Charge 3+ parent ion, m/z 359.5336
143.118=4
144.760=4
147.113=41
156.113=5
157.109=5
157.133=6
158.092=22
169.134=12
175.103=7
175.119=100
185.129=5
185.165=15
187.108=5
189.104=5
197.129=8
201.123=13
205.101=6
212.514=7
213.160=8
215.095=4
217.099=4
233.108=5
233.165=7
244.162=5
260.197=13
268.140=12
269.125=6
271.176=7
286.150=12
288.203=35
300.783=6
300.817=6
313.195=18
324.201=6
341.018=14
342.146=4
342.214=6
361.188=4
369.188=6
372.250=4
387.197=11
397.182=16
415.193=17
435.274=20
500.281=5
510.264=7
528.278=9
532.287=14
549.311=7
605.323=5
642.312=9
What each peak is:
157.109 y_1-H2O
158.092 y_1-NH3
175.119 y_1
268.140 b_2-H2O
269.125 b_2-NH3
271.176 y_2-NH3
286.150 b_2
288.203 y_2
387.197 a_3
397.182 b_3-H2O
415.193 b_3
435.274 y_3
500.281 a_4
510.264 b_4-H2O
528.278 b_4
532.287 y_4-NH3
549.311 y_4
642.312 b_5
Best hit: ERELNFLR 0.99
PTMs: none
Elemental formula: C47H77N15O14
Theoretical neutral mass: 1075.5774 Da
Backbone bonds with an ion: 6 of 7
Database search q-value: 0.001
Measured neutral mass: 1075.579 Da
Order not shown by the fragments: E1-R2

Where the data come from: Species of origin: Rattus norvegicus. Conditions of this sample: strain: Sprague-Dawley; material: liver; treatment: none (standard diet alone); dose: 0 mg/kg body weight; medium: standard diet; time: 12 weeks. For digestion, trypsin was used. Fragmentation was carried out by HCD, with Q Exactive as the instrument.